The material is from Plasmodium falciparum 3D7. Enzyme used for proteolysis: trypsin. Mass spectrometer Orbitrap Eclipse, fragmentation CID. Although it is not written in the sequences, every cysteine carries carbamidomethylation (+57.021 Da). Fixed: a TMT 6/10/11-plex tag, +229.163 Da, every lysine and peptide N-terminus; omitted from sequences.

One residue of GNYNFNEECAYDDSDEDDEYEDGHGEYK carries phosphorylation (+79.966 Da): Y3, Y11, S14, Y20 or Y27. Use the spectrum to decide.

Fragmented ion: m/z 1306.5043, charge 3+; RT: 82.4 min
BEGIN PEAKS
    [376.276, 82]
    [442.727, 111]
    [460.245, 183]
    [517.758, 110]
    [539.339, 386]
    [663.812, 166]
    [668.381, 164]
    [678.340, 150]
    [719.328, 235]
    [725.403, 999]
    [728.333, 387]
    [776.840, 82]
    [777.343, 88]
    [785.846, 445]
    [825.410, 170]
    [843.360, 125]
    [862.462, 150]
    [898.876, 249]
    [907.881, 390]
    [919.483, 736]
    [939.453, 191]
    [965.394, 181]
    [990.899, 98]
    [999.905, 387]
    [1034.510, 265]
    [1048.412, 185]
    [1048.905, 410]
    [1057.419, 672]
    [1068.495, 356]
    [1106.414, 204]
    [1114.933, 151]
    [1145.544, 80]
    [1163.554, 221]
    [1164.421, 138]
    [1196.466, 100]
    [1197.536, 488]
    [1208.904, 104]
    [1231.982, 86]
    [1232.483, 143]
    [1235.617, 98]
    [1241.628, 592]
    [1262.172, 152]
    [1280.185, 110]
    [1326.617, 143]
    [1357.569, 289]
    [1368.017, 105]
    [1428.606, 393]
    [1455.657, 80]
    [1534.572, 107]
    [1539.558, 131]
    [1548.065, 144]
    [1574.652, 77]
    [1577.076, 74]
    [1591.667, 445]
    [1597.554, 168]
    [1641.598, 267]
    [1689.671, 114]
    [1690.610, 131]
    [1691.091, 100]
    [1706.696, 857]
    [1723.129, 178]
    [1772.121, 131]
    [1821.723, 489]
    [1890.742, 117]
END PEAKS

The answer is S14, corresponding to GNYNFNEECAYDDS(+79.97)DEDDEYEDGHGEYK. Ion evidence (b11 at 1591.667, b12 at 1706.696 and b13 at 1821.723) fits S14, not Y11. y10^2 at 728.333, y11^2 at 785.846 and y13^2 at 907.881 can be matched with the modification on S14, but not with it on Y20. S14 accounts for b8 at 1197.536, b12 at 1706.696 and b13 at 1821.723, which Y3 cannot do.

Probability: 99%
Fragment assignments: 376.276 = y1, 460.245 = y6^2, 517.758 = y7^2, 539.339 = y2, 663.812 = y9^2, 668.381 = y3, 678.340 = b4, 719.328 = y10-18^2, 725.403 = y4, 728.333 = y10^2, 776.840 = y11-18^2, 777.343 = y11-18^2 isotope, 785.846 = y11^2, 825.410 = b5, 843.360 = y12^2, 862.462 = y5, 898.876 = y13-18^2, 907.881 = y13^2, 919.483 = y6, 939.453 = b6, 965.394 = y14^2, 999.905 = y15-98^2, 1034.510 = y7, 1057.419 = y16-98^2, 1068.495 = b7, 1106.414 = y16^2, 1114.933 = y17-98^2, 1145.544 = y8-18, 1163.554 = y8, 1196.466 = y18-98^2, 1197.536 = b8, 1231.982 = y19-98^2, 1232.483 = y19-98^2 isotope, 1326.617 = y9, 1357.569 = b9, 1428.606 = b10, 1455.657 = y10, 1548.065 = b24-98^2, 1574.652 = b11-17, 1591.667 = b11, 1689.671 = b12-17, 1706.696 = b12, 1821.723 = b13, 1890.742 = b14-98